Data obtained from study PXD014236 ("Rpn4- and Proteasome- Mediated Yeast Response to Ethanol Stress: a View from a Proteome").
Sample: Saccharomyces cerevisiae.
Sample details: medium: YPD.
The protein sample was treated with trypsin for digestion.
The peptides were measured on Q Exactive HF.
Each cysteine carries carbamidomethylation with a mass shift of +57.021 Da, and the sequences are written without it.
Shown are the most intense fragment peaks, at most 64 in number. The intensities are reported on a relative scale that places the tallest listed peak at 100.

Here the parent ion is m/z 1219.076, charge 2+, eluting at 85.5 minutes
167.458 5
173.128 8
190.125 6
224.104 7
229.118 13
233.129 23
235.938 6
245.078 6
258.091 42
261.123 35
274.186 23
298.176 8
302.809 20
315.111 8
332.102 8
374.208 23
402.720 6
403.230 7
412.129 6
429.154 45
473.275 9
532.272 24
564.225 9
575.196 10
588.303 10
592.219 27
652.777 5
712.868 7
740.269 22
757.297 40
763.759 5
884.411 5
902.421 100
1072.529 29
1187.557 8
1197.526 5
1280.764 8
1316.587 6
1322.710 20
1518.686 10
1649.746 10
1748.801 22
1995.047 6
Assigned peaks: y8 (902.421), y10 (1072.529), y4 (532.272), int(PYI) (374.208), y2 (274.186), y16 (1748.801), y14 (1518.686), y15 (1649.746), int(PYIV) (473.275), a2 (173.128), y11 (1187.557), y3 (403.230), y12 (1316.587), y8-18 (884.411)
Candidates, best first:
  TVDPYIVMTTEDAVPGTDEEVR | very likely, 90%
Modified residues: none
Formula: C104H165N25O40S
From protein: Tricalbin-3 (TCB3, Q03640)
Protein positions: 512-533
Taxon: Saccharomyces cerevisiae
Specificity: one end was not made by the enzyme